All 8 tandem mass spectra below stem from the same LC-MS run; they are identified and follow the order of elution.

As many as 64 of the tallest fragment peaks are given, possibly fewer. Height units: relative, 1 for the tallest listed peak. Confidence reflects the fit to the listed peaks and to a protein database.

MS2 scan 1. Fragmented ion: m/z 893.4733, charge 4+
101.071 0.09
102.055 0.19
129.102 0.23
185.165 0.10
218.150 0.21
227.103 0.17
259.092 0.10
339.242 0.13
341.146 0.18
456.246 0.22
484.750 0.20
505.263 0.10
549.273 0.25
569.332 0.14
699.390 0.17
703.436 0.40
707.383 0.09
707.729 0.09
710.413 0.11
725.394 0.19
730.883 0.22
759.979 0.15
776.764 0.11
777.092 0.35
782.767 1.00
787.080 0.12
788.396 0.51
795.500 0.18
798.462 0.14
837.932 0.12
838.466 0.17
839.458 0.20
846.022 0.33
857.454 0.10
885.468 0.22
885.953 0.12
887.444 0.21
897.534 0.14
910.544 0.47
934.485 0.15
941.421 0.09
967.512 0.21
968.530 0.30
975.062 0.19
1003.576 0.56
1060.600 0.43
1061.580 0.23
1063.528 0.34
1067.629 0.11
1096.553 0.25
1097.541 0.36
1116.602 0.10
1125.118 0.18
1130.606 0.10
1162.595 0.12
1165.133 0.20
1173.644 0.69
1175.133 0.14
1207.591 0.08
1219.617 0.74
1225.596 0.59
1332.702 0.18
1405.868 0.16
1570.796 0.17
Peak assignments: {"a_2": 101.071, "Imm-E": 102.055, "y_1-H2O": 129.102, "EP internal": 227.103, "EE internal": 259.092, "PLK internal": 339.242, "PEN internal": 341.146, "y_7": 699.390, "y_14²⁺": 703.436, "PLKEEL internal": 710.413, "y_15²⁺": 759.979, "y_23³⁺": 782.767, "y_16²⁺": 795.500, "y_8": 798.462, "b_8": 838.466, "y_17²⁺": 846.022, "y_9": 897.534, "y_18²⁺": 910.544, "b_9": 967.512, "y_19²⁺": 975.062, "y_20²⁺": 1003.576, "y_21²⁺": 1060.600, "y_11": 1067.629, "b_10": 1096.553, "y_22-NH3²⁺": 1116.602, "y_22²⁺": 1125.118, "y_23-NH3²⁺": 1165.133, "y_23²⁺": 1173.644, "b_11-H2O": 1207.591, "b_11": 1225.596, "y_14": 1405.868}
Shortlist:
#1 GAPLKEELEEEPENGEETALPIKVAVVGRPNAGK (0.99)

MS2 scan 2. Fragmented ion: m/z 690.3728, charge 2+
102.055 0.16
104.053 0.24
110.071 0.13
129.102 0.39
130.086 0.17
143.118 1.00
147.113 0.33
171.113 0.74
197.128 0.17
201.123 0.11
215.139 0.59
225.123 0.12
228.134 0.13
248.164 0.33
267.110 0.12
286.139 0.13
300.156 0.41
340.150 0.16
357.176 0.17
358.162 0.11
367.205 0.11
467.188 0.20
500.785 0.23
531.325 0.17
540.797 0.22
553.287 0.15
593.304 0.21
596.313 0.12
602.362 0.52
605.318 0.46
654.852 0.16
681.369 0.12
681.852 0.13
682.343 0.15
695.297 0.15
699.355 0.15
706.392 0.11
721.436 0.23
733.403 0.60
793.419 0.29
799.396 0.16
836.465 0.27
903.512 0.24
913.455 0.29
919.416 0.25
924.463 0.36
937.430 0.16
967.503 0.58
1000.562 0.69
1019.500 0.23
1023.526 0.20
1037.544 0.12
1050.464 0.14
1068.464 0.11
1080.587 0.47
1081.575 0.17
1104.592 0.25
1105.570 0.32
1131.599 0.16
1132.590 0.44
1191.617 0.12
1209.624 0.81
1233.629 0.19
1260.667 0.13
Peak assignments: {"Imm-E": 102.055, "Imm-M": 104.053, "y_1-H2O": 129.102, "y_1-NH3": 130.086, "a_2": 143.118, "y_1": 147.113, "b_2": 171.113, "IT-H2O internal": 197.128, "IT internal": 215.139, "y_2": 248.164, "b_3": 300.156, "y_9²⁺": 540.797, "y_10-H2O²⁺": 596.313, "y_10²⁺": 605.318, "y_11²⁺": 654.852, "precursor-H2O²⁺": 681.369, "precursor-NH3²⁺": 681.852, "y_6": 721.436, "y_7": 836.465, "y_8": 967.503, "b_9": 1019.500, "y_9": 1080.587, "a_10": 1104.592, "b_10": 1132.590, "y_10-H2O": 1191.617, "y_10": 1209.624, "b_11": 1233.629}
Shortlist:
#1 AVELMDRFGITK (0.99)
Probably mixed in: ELDIAEHEMPGLMAVREK (3+), giving b_3 358.162, y_4 531.325, y_5 602.362, y_6 733.403, y_8 903.512, b_8 937.430, y_9 1000.562, b_9 1068.464, y_10 1131.599

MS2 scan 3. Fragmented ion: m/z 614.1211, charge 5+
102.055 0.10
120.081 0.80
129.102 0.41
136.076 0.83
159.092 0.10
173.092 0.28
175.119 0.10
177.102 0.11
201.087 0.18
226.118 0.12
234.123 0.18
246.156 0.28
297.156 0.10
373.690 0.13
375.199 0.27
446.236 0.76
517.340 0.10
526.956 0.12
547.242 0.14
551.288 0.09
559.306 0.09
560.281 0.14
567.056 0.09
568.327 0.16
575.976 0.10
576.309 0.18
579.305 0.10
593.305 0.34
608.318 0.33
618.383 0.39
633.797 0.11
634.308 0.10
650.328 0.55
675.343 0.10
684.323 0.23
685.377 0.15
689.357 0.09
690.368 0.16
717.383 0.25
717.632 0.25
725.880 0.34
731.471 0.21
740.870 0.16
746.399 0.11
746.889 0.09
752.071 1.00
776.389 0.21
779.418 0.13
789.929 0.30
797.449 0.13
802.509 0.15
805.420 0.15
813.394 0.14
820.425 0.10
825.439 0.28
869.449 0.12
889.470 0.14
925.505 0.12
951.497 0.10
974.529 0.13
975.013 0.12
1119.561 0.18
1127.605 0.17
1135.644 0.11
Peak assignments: {"Imm-E": 102.055, "Imm-F": 120.081, "Imm-Y": 136.076, "Imm-W": 159.092, "a_2": 173.092, "y_1": 175.119, "b_2": 201.087, "y_2": 246.156, "y_5²⁺": 297.156, "y_3": 375.199, "y_4": 446.236, "b_9²⁺": 560.281, "y_5": 593.305, "y_6": 650.328, "b_19³⁺": 752.071, "y_14²⁺": 805.420, "y_7": 813.394, "b_21³⁺": 825.439, "y_15²⁺": 869.449, "b_9": 1119.561, "b_19²⁺": 1127.605}
Shortlist:
#1 AEWYREGKVPLQTLRTPIDYGFAEAR (0.90)
Probably mixed in: NFKAEVYVLTKEEGGR (3+), giving y_6 675.343, b_6 689.357, y_7 776.389, y_8 889.470, b_8 951.497

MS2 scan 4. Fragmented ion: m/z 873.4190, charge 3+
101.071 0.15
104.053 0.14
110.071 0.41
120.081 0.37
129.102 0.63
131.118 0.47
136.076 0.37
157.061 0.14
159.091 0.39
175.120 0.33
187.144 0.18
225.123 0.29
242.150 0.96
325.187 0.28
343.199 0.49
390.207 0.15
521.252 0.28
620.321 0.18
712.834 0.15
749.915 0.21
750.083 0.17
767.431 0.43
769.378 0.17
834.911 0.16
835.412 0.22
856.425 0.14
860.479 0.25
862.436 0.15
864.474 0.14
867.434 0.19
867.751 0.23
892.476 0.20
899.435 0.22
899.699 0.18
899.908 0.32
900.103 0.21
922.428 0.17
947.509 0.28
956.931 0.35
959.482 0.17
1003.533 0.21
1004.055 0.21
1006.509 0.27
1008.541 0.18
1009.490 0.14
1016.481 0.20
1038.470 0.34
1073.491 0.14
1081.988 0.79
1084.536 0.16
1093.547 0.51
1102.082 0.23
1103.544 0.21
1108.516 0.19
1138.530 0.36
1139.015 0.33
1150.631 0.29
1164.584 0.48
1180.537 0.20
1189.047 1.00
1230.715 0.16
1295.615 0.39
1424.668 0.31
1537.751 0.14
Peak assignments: {"Imm-Q": 101.071, "Imm-M": 104.053, "Imm-Y": 136.076, "y_1": 175.120, "b_2-NH3": 225.123, "b_2": 242.150, "b_3-H2O": 325.187, "b_3": 343.199, "y_3": 390.207, "y_4": 521.252, "y_5": 620.321, "y_13²⁺": 712.834, "y_14²⁺": 769.378, "y_15²⁺": 834.911, "y_15²⁺ M+1": 835.412, "precursor-NH3³⁺": 867.751, "y_8": 892.476, "y_16²⁺": 899.435, "y_17²⁺": 956.931, "y_9": 1006.509, "y_18²⁺": 1038.470, "y_19²⁺": 1081.988, "y_10": 1093.547, "y_20²⁺": 1138.530, "y_11": 1164.584, "y_21-NH3²⁺": 1180.537, "y_21²⁺": 1189.047, "y_12": 1295.615, "y_13": 1424.668, "y_14": 1537.751}
Shortlist:
#1 IQTLSYDEMLEMASNGSKVMQSR (0.99)

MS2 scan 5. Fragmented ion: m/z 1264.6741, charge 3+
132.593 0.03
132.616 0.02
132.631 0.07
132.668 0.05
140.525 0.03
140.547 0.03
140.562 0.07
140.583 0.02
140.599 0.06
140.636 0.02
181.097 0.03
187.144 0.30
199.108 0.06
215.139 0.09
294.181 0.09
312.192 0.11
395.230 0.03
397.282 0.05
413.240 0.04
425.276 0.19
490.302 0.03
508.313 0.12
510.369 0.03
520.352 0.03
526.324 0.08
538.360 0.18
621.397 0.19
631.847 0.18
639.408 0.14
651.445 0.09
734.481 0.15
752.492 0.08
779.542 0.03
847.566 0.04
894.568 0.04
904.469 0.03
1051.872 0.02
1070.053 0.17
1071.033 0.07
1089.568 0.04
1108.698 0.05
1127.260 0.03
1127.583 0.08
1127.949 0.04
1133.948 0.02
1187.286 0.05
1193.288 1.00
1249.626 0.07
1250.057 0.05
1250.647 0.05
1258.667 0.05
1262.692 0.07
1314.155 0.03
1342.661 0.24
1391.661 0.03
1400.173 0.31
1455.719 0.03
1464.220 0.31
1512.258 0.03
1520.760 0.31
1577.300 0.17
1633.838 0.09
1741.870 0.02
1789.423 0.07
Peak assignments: {"PT-H2O internal": 181.097, "a_2": 187.144, "PT internal": 199.108, "b_2": 215.139, "b_3-H2O": 294.181, "b_3": 312.192, "b_4-H2O": 395.230, "b_4": 413.240, "IPTL internal": 425.276, "b_5-H2O": 508.313, "b_5": 526.324, "PTLLI internal": 538.360, "b_6-H2O": 621.397, "y_10²⁺": 631.847, "b_6": 639.408, "PTLLII internal": 651.445, "b_7-H2O": 734.481, "b_7": 752.492, "b_8-H2O": 847.566, "y_16²⁺": 904.469, "y_19²⁺": 1070.053, "b_10": 1108.698, "y_32³⁺": 1193.288, "y_22²⁺": 1249.626, "precursor-H2O³⁺": 1258.667, "y_10": 1262.692, "y_23²⁺": 1314.155, "y_24²⁺": 1342.661, "y_25-NH3²⁺": 1391.661, "y_25²⁺": 1400.173, "y_26²⁺": 1464.220, "y_27-NH3²⁺": 1512.258, "y_27²⁺": 1520.760, "y_28²⁺": 1577.300, "y_29²⁺": 1633.838, "y_32²⁺": 1789.423}
Shortlist:
#1 TIPTLLIIKDGEIMDTMVGASSKDAIMQRLRPFM (0.90)

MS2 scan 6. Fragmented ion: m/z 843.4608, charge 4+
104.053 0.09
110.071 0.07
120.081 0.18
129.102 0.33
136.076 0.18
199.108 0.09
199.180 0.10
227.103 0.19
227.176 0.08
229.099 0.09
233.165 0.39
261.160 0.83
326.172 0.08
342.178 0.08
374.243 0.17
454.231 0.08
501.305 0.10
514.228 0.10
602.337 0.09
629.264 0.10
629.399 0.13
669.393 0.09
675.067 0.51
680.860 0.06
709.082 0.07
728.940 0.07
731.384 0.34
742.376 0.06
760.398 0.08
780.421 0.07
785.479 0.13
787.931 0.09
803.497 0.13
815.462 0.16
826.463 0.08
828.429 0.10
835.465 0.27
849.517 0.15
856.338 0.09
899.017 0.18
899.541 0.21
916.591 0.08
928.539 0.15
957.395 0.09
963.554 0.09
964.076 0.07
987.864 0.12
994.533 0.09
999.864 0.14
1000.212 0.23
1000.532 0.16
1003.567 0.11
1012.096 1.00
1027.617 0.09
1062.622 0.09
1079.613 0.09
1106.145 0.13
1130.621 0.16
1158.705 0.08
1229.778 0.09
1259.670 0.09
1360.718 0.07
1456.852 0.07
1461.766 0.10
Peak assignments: {"Imm-M": 104.053, "Imm-F": 120.081, "y_1-H2O": 129.102, "TP internal": 199.108, "LI-CO internal": 199.180, "PE internal": 227.103, "LI internal": 227.176, "PM internal": 229.099, "a_2": 233.165, "b_2": 261.160, "PEV internal": 326.172, "b_3": 374.243, "PEVQ internal": 454.231, "b_5": 602.337, "PMLGDD internal": 629.264, "y_18³⁺": 675.067, "y_13²⁺": 728.940, "y_14²⁺": 785.479, "y_7": 803.497, "y_15²⁺": 849.517, "y_8-NH3": 899.541, "y_8": 916.591, "y_17²⁺": 963.554, "y_28³⁺": 999.864, "y_18-NH3²⁺": 1003.567, "y_18²⁺": 1012.096, "y_19²⁺": 1062.622, "y_20²⁺": 1106.145, "y_10": 1158.705, "y_13": 1456.852}
Shortlist:
#1 IFIPMLGDDSASTPEVQLNLAELIAKEIKSK (0.90)

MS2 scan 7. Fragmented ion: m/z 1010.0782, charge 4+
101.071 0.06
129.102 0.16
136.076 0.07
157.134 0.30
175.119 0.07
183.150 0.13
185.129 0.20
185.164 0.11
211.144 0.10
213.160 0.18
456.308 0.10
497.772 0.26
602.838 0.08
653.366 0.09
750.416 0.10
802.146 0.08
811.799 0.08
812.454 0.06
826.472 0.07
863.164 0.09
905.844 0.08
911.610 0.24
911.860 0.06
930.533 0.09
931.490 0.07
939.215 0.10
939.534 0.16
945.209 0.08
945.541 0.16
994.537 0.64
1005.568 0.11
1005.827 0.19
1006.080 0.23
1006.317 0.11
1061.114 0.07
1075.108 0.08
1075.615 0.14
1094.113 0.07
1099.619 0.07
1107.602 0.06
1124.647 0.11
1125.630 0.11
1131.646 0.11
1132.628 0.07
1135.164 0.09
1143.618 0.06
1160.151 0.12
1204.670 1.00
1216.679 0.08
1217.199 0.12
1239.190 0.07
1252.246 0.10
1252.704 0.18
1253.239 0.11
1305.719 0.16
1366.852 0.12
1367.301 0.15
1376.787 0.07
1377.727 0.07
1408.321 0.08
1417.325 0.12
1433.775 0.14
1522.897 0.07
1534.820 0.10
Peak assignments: {"Imm-Y": 136.076, "a_2": 157.134, "y_1": 175.119, "PL-CO internal": 183.150, "b_2": 185.129, "VL-CO internal": 185.164, "PL internal": 211.144, "VL internal": 213.160, "y_8²⁺": 497.772, "y_10²⁺": 602.838, "y_11²⁺": 653.366, "y_6": 750.416, "b_16²⁺": 826.472, "b_29³⁺": 945.209, "b_29³⁺ M+1": 945.541, "y_8": 994.537, "precursor-H2O⁴⁺": 1005.568, "precursor-NH3⁴⁺": 1005.827, "precursor-NH3⁴⁺ M+1": 1006.080, "b_21²⁺": 1075.108, "b_21²⁺ M+1": 1075.615, "y_31³⁺": 1099.619, "y_9": 1107.602, "b_22²⁺": 1131.646, "b_23²⁺": 1160.151, "y_10": 1204.670, "b_24²⁺": 1216.679, "b_25²⁺": 1252.246, "y_11": 1305.719, "b_29-H2O²⁺": 1408.321, "b_29²⁺": 1417.325, "y_13": 1433.775, "b_15": 1522.897, "y_14": 1534.820}
Shortlist:
#1 ALAGEVAELIRTRAAEGKNVVLGLATGATPLPFYAELVR (0.90)

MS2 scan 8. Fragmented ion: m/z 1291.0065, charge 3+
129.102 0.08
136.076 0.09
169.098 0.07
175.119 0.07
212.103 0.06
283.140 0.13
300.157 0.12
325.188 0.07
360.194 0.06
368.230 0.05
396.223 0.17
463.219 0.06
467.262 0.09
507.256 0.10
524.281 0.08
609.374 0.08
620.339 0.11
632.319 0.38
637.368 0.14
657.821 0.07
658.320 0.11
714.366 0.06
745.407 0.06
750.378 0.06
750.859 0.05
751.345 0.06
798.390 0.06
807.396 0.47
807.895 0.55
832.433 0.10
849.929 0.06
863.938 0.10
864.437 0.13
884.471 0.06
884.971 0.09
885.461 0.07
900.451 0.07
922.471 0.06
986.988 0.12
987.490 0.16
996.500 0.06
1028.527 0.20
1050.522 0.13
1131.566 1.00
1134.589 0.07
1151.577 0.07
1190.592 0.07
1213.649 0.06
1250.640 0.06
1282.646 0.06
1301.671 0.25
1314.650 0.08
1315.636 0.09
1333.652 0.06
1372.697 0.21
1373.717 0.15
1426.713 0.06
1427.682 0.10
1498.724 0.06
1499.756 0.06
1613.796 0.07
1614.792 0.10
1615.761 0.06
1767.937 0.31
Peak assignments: {"Imm-Y": 136.076, "PA internal": 169.098, "y_1": 175.119, "PAN internal": 283.140, "ALD internal": 300.157, "IPAN internal": 396.223, "YLAD internal": 463.219, "PANLA internal": 467.262, "PANLAG internal": 524.281, "y_6": 632.319, "b_12²⁺": 657.821, "b_13²⁺": 714.366, "y_7": 745.407, "b_15-H2O²⁺": 798.390, "b_15²⁺": 807.396, "b_15²⁺ M+1": 807.895, "y_8": 832.433, "b_16²⁺": 863.938, "b_16²⁺ M+1": 864.437, "y_18²⁺": 884.471, "y_18²⁺ M+1": 884.971, "b_9": 922.471, "b_18-H2O²⁺": 986.988, "b_18-NH3²⁺": 987.490, "b_10": 1050.522, "y_11": 1131.566, "b_11": 1151.577, "y_24-H2O²⁺": 1213.649, "y_13": 1301.671, "b_12": 1314.650, "y_14": 1372.697, "b_15": 1613.796, "b_15 M+1": 1614.792, "y_18": 1767.937}
Shortlist:
#1 IGDSALDHLQTYLADIYTIPANLAGLPAMSIPCGTVR (0.90)

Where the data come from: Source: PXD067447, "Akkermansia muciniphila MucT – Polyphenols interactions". Taxonomy: Akkermansia muciniphila ATCC BAA-835. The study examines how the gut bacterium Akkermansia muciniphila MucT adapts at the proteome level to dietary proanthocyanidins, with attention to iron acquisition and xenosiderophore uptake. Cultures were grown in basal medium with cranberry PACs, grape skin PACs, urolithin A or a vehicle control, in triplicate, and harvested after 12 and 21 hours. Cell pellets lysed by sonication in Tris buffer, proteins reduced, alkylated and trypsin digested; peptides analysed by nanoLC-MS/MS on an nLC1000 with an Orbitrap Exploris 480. Experimental condition: strain: MucT (ATCC BAA-835); material: cells; medium: basal medium; treatment: vehicle control; time: 21 h. Protease: trypsin. The peptide ions were fragmented by HCD; the mass spectrometer was Orbitrap Exploris 480.